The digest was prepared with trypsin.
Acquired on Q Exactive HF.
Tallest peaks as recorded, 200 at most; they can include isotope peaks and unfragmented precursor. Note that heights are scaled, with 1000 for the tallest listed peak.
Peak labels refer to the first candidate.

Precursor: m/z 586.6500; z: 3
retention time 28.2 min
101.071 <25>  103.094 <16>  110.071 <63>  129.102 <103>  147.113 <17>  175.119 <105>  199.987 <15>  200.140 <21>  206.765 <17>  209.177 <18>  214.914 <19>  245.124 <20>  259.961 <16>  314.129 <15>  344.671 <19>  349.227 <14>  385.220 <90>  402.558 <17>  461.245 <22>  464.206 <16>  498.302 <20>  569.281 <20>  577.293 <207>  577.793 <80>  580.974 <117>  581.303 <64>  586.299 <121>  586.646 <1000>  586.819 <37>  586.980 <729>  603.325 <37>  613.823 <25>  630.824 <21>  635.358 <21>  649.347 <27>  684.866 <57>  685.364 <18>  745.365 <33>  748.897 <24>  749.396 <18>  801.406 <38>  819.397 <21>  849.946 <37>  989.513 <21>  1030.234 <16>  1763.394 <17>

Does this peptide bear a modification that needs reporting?
No modification to report.

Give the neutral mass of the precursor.
A neutral mass of 1756.928 Da follows from (m/z − 1.00728) × 3.

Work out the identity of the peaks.
101.071 = Imm-Q; 175.119 = y1+; 245.124 = y2-NH3+; 385.220 = b6++; 461.245 = y4+; 498.302 = b4+; 580.974 = p-NH3+++; 581.303 = p-NH3+++ iso1; 586.646 = p+++; 586.980 = p+++ iso1; 603.325 = y6+; 613.823 = b11++; 630.824 = y12++; 649.347 = b12++; 684.866 = b13++; 685.364 = b13++ iso1; 748.897 = b14++; 749.396 = b14++ iso1; 801.406 = y15++; 819.397 = y8+; 989.513 = y10+

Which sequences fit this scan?
RIVERDGLSEAAAQSR
How sure: 0.90

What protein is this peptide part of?
Bifunctional coenzyme A synthase (COASY, Q13057), residues 499 to 514.

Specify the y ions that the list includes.
y1, y4, y6, y8, y10, y12 and y15.

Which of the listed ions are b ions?
b4, b6, b11, b12, b13 and b14.